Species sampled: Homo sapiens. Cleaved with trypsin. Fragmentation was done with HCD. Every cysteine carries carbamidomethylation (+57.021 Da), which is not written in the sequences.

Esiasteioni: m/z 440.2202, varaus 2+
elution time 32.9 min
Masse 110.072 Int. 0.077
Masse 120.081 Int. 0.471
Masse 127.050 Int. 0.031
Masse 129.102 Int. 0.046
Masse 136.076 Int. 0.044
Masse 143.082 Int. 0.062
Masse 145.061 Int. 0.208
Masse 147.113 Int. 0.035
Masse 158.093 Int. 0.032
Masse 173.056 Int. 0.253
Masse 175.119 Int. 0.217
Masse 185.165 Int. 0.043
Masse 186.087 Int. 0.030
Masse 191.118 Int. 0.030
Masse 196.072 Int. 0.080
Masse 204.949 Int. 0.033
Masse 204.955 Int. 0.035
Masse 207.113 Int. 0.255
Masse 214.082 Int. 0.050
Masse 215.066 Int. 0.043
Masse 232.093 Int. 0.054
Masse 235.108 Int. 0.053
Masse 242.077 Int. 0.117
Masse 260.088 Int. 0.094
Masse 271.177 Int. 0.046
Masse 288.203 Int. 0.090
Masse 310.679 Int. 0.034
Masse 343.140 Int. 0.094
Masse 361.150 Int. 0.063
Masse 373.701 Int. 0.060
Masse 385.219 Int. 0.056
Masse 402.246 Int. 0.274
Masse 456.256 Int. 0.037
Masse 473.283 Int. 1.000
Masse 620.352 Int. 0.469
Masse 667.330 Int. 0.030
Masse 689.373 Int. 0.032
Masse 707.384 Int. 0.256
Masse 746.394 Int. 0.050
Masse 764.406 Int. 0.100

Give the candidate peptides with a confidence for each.
N(deam)GSFANLR, secure, 99%

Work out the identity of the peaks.
y1 175.119; y2 288.203; y3 402.246; y4 473.283; y5 620.352; y5²⁺ 310.679; y6 707.384; y7 764.406; b2 173.056; b3 260.088; y1-NH3 158.093; y2-NH3 271.177; y3-NH3 385.219; y4-NH3 456.256; y6-H2O 689.373; y7-H2O 746.394; y7-H2O²⁺ 373.701; b3-H2O 242.077; a2 145.061; a3 232.093; internal AN 186.087; internal SF-CO 207.113; internal SF 235.108; immonium F 120.081

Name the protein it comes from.
Spermine synthase (SMS, P52788), residues 55 to 62.

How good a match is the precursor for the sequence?
Computed m/z 440.2196, giving +1.4 ppm error.